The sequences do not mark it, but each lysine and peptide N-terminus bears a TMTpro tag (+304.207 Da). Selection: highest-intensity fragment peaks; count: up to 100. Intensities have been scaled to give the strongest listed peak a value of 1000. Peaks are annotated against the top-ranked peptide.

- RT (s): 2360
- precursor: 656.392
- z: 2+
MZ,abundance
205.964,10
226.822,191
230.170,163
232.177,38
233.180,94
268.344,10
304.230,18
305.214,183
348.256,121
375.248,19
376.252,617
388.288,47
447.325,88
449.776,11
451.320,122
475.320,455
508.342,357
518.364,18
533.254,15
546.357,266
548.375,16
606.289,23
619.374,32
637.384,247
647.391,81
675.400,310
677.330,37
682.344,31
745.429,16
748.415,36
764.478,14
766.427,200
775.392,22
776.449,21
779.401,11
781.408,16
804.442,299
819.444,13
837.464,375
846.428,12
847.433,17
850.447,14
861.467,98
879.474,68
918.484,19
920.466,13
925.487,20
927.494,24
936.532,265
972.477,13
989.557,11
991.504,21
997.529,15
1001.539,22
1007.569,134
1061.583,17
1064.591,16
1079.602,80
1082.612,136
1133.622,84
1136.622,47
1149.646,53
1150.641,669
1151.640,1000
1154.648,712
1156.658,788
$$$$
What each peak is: {"451.320": "y1 +K", "508.342": "y2 +G", "637.384": "y3 +E", "766.427": "y4 +E", "837.464": "y5 +A", "936.532": "y6 +V", "376.252": "b1 +A", "475.320": "b2 +V", "546.357": "b3 +A", "675.400": "b4 +E", "804.442": "b5 +E", "861.467": "b6 +G", "619.374": "y3-18", "748.415": "y4-18", "348.256": "a1", "447.325": "a2", "518.364": "a3", "776.449": "a5", "647.391": "p-18^2", "305.214": "tag ion"}
First choice: AVAEEGK - 99%
Mods: only the fixed ones
Monoisotopic mass: 1310.7691 Da
Share of listed intensity explained: 47%
Backbone bonds with an ion: 6 of 6
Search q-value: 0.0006
Protein: Disulfide interchange protein (Bd0789, Q6MPQ8)
Species: Bdellovibrio bacteriovorus

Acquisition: Species of origin: Bdellovibrio bacteriovorus HD100. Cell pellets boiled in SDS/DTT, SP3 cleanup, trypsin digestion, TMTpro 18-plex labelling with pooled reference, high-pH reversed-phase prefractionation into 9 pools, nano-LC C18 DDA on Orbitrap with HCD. Recorded for this sample: strain: HD100 and K-12 MG1655; material: cell pellet; genotype: wild type; medium: Ca/HEPES buffer. Proteolysis was carried out with trypsin. These spectra were measured on Orbitrap Fusion Lumos.